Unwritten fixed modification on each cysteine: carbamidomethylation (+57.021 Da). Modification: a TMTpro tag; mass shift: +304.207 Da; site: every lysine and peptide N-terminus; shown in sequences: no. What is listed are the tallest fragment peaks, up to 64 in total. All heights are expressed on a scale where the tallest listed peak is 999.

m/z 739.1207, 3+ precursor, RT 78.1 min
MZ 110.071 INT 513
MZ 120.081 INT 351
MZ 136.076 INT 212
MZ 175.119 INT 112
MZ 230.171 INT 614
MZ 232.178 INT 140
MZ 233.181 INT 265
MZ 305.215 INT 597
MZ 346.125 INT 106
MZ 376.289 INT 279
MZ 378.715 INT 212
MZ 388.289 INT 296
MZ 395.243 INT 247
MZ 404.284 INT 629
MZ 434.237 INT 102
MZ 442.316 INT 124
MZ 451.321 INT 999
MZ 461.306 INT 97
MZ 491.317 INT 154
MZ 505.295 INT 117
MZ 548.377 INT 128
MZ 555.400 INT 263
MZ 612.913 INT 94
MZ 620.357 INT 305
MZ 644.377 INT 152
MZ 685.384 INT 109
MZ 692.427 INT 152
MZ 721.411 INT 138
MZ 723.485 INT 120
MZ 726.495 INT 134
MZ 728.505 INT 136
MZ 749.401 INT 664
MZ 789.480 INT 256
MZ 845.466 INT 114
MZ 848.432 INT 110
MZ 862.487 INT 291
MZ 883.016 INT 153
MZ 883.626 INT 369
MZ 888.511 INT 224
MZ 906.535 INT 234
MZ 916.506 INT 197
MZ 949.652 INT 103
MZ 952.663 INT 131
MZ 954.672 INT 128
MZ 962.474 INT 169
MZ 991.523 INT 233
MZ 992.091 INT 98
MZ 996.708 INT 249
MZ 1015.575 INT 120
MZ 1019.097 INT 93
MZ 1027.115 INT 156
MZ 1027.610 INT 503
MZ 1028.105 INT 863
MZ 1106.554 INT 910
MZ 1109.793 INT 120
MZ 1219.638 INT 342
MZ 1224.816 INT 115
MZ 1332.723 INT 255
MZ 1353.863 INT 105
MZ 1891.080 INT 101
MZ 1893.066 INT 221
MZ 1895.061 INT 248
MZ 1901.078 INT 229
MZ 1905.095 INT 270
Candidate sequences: {"VSEEIEDIIKK": "very high"}
Formula: C81[13C]21H174N16[15N]6O30; Intensity explained: 47%; Backbone bonds with an ion: 10 of 10; Neutral mass: 2214.340 Da
Peaks accounted for: 451.321 -> y1; 1106.554 -> b7; 749.401 -> b4; 404.284 -> b1; 305.215 -> intact tag; 883.626 -> y2; 1219.638 -> b8; 620.357 -> b3; 862.487 -> b5; 376.289 -> a1; 555.400 -> y4(2+); 1332.723 -> b9; 996.708 -> y3; 906.535 -> y10(2+); 991.523 -> b6; 491.317 -> b2; 883.016 -> b10(2+); 721.411 -> a4; 442.316 -> y2(2+); 1109.793 -> y4; 1224.816 -> y5; 346.125 -> int SEE; 1353.863 -> y6; 612.913 -> y5(2+)

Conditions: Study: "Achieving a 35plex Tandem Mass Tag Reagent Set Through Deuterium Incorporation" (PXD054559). The sample under study is from Homo sapiens. Conditions of this sample: material: cells. Protease for the digest: trypsin. Fragmentation type: HCD.